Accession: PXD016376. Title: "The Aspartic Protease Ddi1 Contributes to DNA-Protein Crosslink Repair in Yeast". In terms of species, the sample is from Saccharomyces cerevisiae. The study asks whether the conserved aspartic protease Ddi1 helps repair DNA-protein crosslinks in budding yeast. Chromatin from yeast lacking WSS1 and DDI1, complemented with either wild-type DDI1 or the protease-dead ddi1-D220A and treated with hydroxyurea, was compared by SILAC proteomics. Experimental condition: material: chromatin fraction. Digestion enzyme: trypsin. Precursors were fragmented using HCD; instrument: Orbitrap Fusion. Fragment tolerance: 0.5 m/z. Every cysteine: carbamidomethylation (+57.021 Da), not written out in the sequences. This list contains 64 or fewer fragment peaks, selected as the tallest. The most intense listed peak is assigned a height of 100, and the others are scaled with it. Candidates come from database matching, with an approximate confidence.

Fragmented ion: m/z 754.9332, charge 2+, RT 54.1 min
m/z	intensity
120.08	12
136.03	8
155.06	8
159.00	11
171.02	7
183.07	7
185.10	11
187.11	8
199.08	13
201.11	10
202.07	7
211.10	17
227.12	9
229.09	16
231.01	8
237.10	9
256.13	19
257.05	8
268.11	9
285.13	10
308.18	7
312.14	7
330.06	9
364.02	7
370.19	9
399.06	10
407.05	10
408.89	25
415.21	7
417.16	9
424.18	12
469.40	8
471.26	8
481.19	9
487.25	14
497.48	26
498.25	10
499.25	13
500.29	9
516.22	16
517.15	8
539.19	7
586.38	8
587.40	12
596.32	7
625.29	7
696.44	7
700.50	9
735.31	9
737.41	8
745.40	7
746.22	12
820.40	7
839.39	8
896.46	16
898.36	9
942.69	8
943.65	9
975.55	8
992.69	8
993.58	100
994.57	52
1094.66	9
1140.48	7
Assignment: VSNNTPPVLFATLK[Label:13C(6)15N(2)] (almost certain, 99%)
Modified residues: a heavy SILAC label on K14
Elemental formula: C63[13C]6H113N15[15N]2O20
Calculated mass: 1507.8490 Da
Precursor error: +1.9 ppm
Bonds covered: 9 of 13
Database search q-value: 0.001
Species: Saccharomyces cerevisiae
Peak labels:
155.06: y1+
268.11: y2+
587.40: y5+
700.50: y6+
896.46: y8+
993.58: y9+
497.48: y9++
1094.66: y10+
187.11: b2+
415.21: b4+
516.22: b5+
1140.48: b11+
975.55: y9-H2O+
696.44: y13-H2O++
499.25: b5-NH3+
596.32: b6-NH3+
159.00: a2+
120.08: imm(F)
994.57: y9+ 13C